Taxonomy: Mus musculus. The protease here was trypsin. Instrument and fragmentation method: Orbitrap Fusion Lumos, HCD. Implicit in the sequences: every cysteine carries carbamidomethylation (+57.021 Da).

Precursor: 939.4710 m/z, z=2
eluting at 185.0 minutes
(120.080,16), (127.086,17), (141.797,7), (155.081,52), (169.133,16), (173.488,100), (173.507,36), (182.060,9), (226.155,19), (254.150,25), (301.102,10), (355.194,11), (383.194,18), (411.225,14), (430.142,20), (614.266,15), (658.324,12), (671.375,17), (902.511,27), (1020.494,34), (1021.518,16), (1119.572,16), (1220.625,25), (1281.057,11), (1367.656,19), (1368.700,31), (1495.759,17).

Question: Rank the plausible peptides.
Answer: GPVEGAFTVFSDFLTYK
Posterior probability: 0.99

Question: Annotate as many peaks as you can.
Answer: imm(F) 120.080, a2 127.086, b2 155.081, a3 226.155, b3 254.150, b4 383.194, y3 411.225, b7 658.324, y5 671.375, y8 1020.494, y9 1119.572, y10 1220.625, y13 1495.759

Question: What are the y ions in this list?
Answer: y3, y5, y8, y9, y10 and y13.

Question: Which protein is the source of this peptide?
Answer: Cathepsin B (Ctsb, P10605), residues 247 to 263.

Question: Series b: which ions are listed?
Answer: b2, b3, b4 and b7.

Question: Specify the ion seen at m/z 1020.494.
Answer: Assignment for m/z 1020.494: y8, i.e. the last 8 residues (FSDFLTYK), charge 1+.